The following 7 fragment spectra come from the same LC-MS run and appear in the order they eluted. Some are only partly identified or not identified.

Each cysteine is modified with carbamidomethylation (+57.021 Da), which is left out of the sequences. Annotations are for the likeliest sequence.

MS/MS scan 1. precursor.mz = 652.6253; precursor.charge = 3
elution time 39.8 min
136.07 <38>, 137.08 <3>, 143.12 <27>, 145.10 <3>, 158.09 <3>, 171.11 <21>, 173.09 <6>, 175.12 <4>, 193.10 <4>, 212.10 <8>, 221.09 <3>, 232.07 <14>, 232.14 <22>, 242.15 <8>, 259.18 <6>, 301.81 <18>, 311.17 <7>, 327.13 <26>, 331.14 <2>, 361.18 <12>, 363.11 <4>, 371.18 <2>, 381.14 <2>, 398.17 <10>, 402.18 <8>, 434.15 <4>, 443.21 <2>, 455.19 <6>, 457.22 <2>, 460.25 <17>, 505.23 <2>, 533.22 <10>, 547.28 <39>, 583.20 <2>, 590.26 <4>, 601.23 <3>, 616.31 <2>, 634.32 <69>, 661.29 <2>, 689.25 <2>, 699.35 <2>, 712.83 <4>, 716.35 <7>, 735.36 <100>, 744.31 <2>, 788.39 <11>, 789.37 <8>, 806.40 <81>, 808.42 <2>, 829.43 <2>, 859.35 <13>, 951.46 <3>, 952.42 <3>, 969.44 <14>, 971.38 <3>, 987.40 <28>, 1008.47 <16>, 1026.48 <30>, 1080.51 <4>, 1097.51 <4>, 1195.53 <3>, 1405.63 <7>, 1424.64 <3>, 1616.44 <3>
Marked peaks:
m/z 175.12: y1 +R
m/z 232.14: y2 +G
m/z 361.18: y3 +E
m/z 460.25: y4 +V
m/z 547.28: y5 +S
m/z 634.32: y6 +S
m/z 735.36: y7 +T
m/z 806.40: y8 +A
m/z 1026.48: y10 +GY
m/z 171.11: b2 +AV
m/z 242.15: b3 +A
m/z 402.18: b4 +C
m/z 533.22: b5 +M
m/z 744.31: b7 +PN
m/z 859.35: b8 +D
m/z 987.40: b10 +AG
m/z 158.09: y1-NH3
m/z 616.31: y6-H2O
m/z 788.39: y8-H2O
m/z 789.37: y8-NH3
m/z 951.46: y9-H2O
m/z 1008.47: y10-H2O
m/z 505.23: y10-NH3 2+
m/z 1195.53: y12-NH3
m/z 1405.63: y14-H2O
m/z 143.12: a2
m/z 145.10: internal-AT-CO
m/z 173.09: internal-AT
m/z 193.10: internal-GY-CO
m/z 212.10: internal-PN
m/z 221.09: internal-GY
m/z 232.07: internal-AC
m/z 327.13: internal-PND
m/z 331.14: internal-VAC
m/z 363.11: internal-ACM
m/z 398.17: internal-PNDA
m/z 455.19: internal-PNDAG
Candidate: AVACMPNDAGYATSSVEGR (prob. 0.75)
Observed mass: 1954.854 Da

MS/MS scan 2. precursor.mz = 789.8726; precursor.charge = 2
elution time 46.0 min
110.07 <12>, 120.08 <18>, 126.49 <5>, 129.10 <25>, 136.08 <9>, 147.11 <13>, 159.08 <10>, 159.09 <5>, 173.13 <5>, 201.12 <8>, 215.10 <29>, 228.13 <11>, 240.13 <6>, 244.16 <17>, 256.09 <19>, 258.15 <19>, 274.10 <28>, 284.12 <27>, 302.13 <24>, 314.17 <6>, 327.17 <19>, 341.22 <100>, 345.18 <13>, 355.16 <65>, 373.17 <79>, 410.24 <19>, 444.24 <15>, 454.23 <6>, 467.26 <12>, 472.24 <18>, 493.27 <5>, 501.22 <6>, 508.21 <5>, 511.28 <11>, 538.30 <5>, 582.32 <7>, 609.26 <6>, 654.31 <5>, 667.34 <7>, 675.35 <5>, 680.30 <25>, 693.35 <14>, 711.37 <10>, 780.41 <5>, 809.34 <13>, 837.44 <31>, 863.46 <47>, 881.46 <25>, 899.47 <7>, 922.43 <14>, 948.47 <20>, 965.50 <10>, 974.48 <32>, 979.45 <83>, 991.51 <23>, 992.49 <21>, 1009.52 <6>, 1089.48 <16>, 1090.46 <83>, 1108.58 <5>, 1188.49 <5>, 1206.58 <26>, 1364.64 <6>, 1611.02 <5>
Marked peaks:
m/z 147.11: y1 +K
m/z 244.16: y2 +P
m/z 341.22: y3 +P
m/z 508.21: y4 +S(+79.97)
m/z 609.26: y5 +T
m/z 680.30: y6 +A
m/z 809.34: y7 +E
m/z 922.43: y8 +L
m/z 979.45: y9 +G
m/z 1206.58: y11 +VQ
m/z 1364.64: y13 +SA
m/z 215.10: b2 +VD
m/z 302.13: b3 +S
m/z 373.17: b4 +A
m/z 472.24: b5 +V
m/z 129.10: y1-H2O
m/z 410.24: y4-H3PO4
m/z 511.28: y5-H3PO4
m/z 711.37: y7-H3PO4
m/z 881.46: y9-H3PO4
m/z 1009.52: y10-H3PO4
m/z 284.12: b3-H2O
m/z 355.16: b4-H2O
m/z 454.23: b5-H2O
m/z 345.18: a4
m/z 444.24: a5
m/z 159.08: internal-SA
m/z 228.13: internal-VQ
m/z 240.13: internal-SAV-H2O
m/z 256.09: internal-DSA-H2O
m/z 258.15: internal-SAV
m/z 274.10: internal-DSA
m/z 314.17: internal-LEA
Candidate: VDSAVQGLEATS(+79.97)PPK (prob. 0.99)
Precursor mass error: -2.0 ppm
Source protein: Uncharacterized protein (SMACR_00711, A0A8S8ZSX0)
Observed mass: 1577.731 Da

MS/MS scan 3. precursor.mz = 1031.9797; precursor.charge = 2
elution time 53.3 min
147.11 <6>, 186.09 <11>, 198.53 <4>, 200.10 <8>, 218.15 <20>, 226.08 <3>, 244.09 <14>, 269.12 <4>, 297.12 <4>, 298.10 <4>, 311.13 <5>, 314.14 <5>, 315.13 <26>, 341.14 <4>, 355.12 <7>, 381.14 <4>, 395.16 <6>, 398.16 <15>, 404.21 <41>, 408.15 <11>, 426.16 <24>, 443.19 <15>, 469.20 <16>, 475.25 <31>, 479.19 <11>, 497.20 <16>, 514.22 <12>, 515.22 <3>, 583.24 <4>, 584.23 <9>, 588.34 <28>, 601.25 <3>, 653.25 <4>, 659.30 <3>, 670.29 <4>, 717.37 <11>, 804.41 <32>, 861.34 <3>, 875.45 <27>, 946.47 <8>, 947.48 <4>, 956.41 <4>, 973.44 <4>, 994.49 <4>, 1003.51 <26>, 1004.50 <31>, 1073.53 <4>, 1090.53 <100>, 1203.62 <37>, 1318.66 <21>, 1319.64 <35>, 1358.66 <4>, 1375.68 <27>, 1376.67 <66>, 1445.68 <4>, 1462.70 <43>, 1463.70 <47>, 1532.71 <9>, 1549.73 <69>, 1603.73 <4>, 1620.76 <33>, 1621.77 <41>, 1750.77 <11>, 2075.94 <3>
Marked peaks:
m/z 147.11: y1 +K
m/z 218.15: y2 +A
m/z 404.21: y4 +GE
m/z 475.25: y5 +A
m/z 588.34: y6 +L
m/z 717.37: y7 +E
m/z 804.41: y8 +S
m/z 875.45: y9 +A
m/z 946.47: y10 +A
m/z 1003.51: y11 +G
m/z 1090.53: y12 +S
m/z 1203.62: y13 +L
m/z 1318.66: y14 +N(+0.98)
m/z 1375.68: y15 +G
m/z 1462.70: y16 +S
m/z 1549.73: y17 +S
m/z 1620.76: y18 +A
m/z 200.10: b3 +GAA
m/z 314.14: b4 +N
m/z 443.19: b5 +E
m/z 514.22: b6 +A
m/z 601.25: b7 +S
m/z 1358.66: y15-NH3
m/z 1445.68: y16-NH3
m/z 1532.71: y17-NH3
m/z 1603.73: y18-NH3
m/z 297.12: b4-NH3
m/z 426.16: b5-NH3
m/z 497.20: b6-NH3
m/z 583.24: b7-H2O
m/z 584.23: b7-NH3
m/z 670.29: b8-H2O
m/z 956.41: b11-NH3
m/z 186.09: internal-AN
m/z 226.08: internal-NE-H2O
m/z 244.09: internal-NE
m/z 315.13: internal-ANE
m/z 1463.70: y16 13C
m/z 1621.77: y18 13C
Candidate: GAANEASSGN(+0.98)LSGAASELAGEAK (prob. 0.99)
Precursor mass error: -0.1 ppm
Source protein: LEA domain protein (SMACR_05938, A0A8S8ZK75)
Observed mass: 2061.945 Da

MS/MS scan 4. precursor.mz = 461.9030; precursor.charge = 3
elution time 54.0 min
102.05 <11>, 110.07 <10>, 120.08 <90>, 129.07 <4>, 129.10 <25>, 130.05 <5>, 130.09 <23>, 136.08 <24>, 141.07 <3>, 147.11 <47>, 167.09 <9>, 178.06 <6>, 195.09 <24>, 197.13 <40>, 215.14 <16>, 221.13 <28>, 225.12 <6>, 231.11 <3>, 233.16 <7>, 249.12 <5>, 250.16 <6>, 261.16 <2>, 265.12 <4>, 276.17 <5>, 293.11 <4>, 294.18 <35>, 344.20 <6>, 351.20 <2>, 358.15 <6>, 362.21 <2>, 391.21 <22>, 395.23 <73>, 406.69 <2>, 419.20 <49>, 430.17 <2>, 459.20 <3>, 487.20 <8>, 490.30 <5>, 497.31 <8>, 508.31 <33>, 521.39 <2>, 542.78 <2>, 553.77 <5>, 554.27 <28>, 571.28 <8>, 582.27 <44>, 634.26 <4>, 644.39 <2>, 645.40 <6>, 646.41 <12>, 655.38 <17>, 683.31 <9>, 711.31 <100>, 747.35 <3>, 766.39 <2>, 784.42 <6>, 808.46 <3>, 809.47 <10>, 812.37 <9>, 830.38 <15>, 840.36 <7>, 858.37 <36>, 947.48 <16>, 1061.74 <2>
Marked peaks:
m/z 147.11: y1 +K
m/z 294.18: y2 +F
m/z 395.23: y3 +T
m/z 508.31: y4 +I
m/z 655.38: y5 +F
m/z 784.42: y6 +E
m/z 947.48: y7 +Y
m/z 542.78: y8 2+ +H
m/z 571.28: y9 2+ +G
m/z 129.10: y1-H2O
m/z 130.09: y1-NH3
m/z 276.17: y2-H2O
m/z 490.30: y4-H2O
m/z 225.12: b2-H2O
m/z 419.20: b4-H2O
m/z 582.27: b5-H2O
m/z 711.31: b6-H2O
m/z 858.37: b7-H2O
m/z 215.14: a2
m/z 167.09: internal-GH-CO
m/z 195.09: internal-GH
m/z 221.13: internal-TF-CO
m/z 231.11: internal-TF-H2O
m/z 233.16: internal-FI-CO
m/z 249.12: internal-TF
m/z 261.16: internal-FI
m/z 265.12: internal-YE-CO
m/z 293.11: internal-YE
m/z 344.20: internal-FIT-H2O
m/z 358.15: internal-GHY
m/z 362.21: internal-FIT
m/z 430.17: internal-HYE
m/z 110.07: immonium H
m/z 120.08: immonium F
m/z 136.08: immonium Y
Candidate: ELGHYEFITFK (prob. 0.99)
Precursor mass error: +0.1 ppm
Source protein: AMP-dependent synthetase/ligase domain-containing protein (SMACR_01764, A0A8S9A0U6)
Observed mass: 1382.687 Da

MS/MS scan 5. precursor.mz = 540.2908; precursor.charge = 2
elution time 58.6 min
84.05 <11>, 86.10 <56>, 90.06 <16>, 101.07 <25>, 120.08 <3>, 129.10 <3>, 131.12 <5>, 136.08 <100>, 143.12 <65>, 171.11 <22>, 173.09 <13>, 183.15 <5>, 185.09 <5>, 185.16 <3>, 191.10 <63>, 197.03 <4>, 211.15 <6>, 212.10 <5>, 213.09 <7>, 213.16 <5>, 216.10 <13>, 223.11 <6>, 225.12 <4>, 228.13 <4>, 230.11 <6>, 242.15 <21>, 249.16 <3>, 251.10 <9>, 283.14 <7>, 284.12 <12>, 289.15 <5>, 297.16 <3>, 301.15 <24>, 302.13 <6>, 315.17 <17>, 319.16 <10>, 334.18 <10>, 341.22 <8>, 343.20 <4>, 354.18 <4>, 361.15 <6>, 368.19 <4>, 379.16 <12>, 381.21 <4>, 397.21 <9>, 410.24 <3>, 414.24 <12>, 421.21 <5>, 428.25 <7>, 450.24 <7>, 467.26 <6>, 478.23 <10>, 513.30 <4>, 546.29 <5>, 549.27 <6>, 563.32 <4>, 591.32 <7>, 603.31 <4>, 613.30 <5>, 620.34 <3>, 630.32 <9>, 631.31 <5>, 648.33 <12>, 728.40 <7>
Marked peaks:
m/z 90.06: y1 +A
m/z 191.10: y2 +T
m/z 319.16: y3 +Q
m/z 171.11: b2 +GL
m/z 334.18: b3 +Y
m/z 421.21: b4 +S
m/z 549.27: b5 +Q
m/z 648.33: b6 +V
m/z 173.09: y2-H2O
m/z 301.15: y3-H2O
m/z 302.13: y3-NH3
m/z 414.24: y4-H2O
m/z 513.30: y5-H2O
m/z 728.40: y7-H2O
m/z 630.32: b6-H2O
m/z 631.31: b6-NH3
m/z 143.12: a2
m/z 620.34: a6
m/z 185.16: internal-VL-CO
m/z 212.10: internal-QT-H2O
m/z 213.16: internal-VL
m/z 216.10: internal-SQ
m/z 223.11: internal-YS-CO
m/z 228.13: internal-QV
m/z 230.11: internal-QT
m/z 242.15: internal-LQ
m/z 251.10: internal-YS
m/z 297.16: internal-SQV-H2O
m/z 315.17: internal-SQV
m/z 341.22: internal-QVL
m/z 343.20: internal-LQT
m/z 361.15: internal-YSQ-H2O
m/z 379.16: internal-YSQ
m/z 428.25: internal-SQVL
m/z 478.23: internal-YSQV
m/z 84.05: immonium Q-NH3
m/z 86.10: immonium L/I
m/z 101.07: immonium Q
m/z 136.08: immonium Y
Candidate: GLYSQVLQTA (prob. 0.99)
Precursor mass error: +1.1 ppm
Source protein: PH domain-containing protein (SMACR_06313, A0A8S9A2Y7)
Observed mass: 1078.567 Da

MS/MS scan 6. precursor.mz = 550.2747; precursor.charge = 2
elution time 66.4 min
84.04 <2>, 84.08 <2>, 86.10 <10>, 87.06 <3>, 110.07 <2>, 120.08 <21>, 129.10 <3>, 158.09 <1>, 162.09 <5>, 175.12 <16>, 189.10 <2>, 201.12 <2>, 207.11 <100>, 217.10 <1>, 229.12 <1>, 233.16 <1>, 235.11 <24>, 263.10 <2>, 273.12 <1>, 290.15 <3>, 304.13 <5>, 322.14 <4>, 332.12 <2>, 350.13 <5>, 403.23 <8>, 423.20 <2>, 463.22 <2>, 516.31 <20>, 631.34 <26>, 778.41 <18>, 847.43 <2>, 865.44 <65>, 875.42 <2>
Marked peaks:
m/z 175.12: y1 +R
m/z 290.15: y2 +D
m/z 403.23: y3 +I
m/z 516.31: y4 +L
m/z 631.34: y5 +D
m/z 778.41: y6 +F
m/z 865.44: y7 +S
m/z 235.11: b2 +SF
m/z 322.14: b3 +S
m/z 158.09: y1-NH3
m/z 273.12: y2-NH3
m/z 847.43: y7-H2O
m/z 217.10: b2-H2O
m/z 304.13: b3-H2O
m/z 207.11: a2
m/z 201.12: internal-DL-CO
m/z 229.12: internal-DL
m/z 263.10: internal-FD
m/z 332.12: internal-SFD-H2O
m/z 350.13: internal-SFD
m/z 463.22: internal-SFDL
m/z 86.10: immonium L/I
m/z 120.08: immonium F
Candidate: SFSFDLIDR (prob. 0.99)
Precursor mass error: +0.2 ppm
Source protein: Glutamate decarboxylase (SMACR_01357, A0A8S8ZUT5)
Observed mass: 1098.535 Da

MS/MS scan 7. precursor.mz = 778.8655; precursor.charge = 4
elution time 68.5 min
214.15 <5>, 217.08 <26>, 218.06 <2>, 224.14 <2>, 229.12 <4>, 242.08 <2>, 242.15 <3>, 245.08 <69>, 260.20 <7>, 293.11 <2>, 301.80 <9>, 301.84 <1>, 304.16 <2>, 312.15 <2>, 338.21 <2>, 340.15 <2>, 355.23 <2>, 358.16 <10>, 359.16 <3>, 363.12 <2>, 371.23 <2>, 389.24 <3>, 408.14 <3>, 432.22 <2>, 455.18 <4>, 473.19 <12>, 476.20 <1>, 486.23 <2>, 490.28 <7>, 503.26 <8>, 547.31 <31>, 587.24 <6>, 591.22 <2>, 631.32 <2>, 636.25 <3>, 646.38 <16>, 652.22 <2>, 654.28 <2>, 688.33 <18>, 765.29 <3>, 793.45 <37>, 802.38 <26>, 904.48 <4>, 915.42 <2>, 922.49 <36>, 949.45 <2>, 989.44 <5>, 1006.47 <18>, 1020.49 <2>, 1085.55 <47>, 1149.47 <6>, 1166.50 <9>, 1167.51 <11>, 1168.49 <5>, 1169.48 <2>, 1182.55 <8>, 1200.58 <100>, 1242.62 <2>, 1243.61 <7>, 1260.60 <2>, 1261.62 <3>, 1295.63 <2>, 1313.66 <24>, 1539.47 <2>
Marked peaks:
m/z 304.16: y2 +ER
m/z 432.22: y3 +Q
m/z 503.26: y4 +A
m/z 631.32: y5 +Q
m/z 688.33: y6 +G
m/z 802.38: y7 +N
m/z 949.45: y8 +F
m/z 1006.47: y9 +G
m/z 1166.50: y10 +C
m/z 242.15: b2 +QL
m/z 355.23: b3 +L
m/z 486.23: y4-NH3
m/z 989.44: y9-NH3
m/z 1149.47: y10-NH3
m/z 224.14: b2-H2O
m/z 338.21: b3-NH3
m/z 1242.62: b11-H2O
m/z 1243.61: b11-NH3
m/z 915.42: b17-NH3 2+
m/z 1167.51: y10 13C
Candidate: QLLSFSAVHNYPMVGSDVCGFNGQAQER via the M+1 peak (prob. 0.80); else QLLSFSAVHN(+0.98)YPMVGSDVCGFNGQAQER (prob. 0.10)
A deamidated peptide is hard to tell from a heavier isotope of the unmodified one.
Source protein: alpha-glucosidase (SMACR_08660, A0A8S8ZKC9)
Observed mass: 3111.433 Da (M+1 peak)

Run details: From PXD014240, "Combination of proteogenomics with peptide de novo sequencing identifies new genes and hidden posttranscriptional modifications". The sample was obtained from Sordaria macrospora. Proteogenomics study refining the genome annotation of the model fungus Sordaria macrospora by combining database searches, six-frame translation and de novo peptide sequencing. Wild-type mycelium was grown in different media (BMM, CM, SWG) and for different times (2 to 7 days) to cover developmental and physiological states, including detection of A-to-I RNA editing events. Recorded for this sample: strain: R19027 (wild type); genotype: wild type; genome: PRJNA391581; material: mycelium; time: 7 days; medium: BMM liquid medium; method: trypsin digestion, pH 8. The peptides result from digestion with trypsin.